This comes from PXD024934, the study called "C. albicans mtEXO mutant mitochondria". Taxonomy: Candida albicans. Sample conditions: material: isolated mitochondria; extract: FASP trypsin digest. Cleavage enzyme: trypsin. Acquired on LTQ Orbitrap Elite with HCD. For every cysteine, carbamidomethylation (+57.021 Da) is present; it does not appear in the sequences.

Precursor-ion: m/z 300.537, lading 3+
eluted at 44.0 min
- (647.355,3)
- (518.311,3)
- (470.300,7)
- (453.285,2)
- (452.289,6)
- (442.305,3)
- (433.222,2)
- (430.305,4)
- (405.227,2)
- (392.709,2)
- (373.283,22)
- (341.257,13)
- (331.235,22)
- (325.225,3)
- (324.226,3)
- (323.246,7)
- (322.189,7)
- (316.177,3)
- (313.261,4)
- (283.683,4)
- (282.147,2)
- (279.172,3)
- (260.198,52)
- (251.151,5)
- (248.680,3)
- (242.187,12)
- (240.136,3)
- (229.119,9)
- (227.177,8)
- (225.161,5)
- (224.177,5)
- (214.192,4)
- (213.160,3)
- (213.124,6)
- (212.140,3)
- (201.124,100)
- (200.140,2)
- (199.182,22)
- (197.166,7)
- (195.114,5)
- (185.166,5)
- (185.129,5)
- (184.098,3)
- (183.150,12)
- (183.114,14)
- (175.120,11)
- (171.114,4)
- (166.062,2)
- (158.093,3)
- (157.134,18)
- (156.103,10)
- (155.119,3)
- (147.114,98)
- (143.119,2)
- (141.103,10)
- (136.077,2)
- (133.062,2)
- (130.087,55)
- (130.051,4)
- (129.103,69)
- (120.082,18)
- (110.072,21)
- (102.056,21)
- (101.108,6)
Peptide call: KLVEVALK (99%)
Calculated monoisotopic mass: 898.5852 Da | Explained intensity: 50% | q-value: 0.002 | Organism: Candida albicans | Order not fixed by the main ion series: K1-L2
Fragment annotation: 101.11 a1 | 102.06 Imm-E | 129.10 y1-H2O | 130.09 y1-NH3 | 147.11 y1 | 214.19 a2 | 224.18 b2-H2O | 225.16 b2-NH3 | 242.19 b2 | 260.20 y2 | 313.26 a3 | 323.25 b3-H2O | 331.24 y3 | 341.26 b3 | 430.31 y4 | 442.31 a4 | 452.29 b4-H2O | 470.30 b4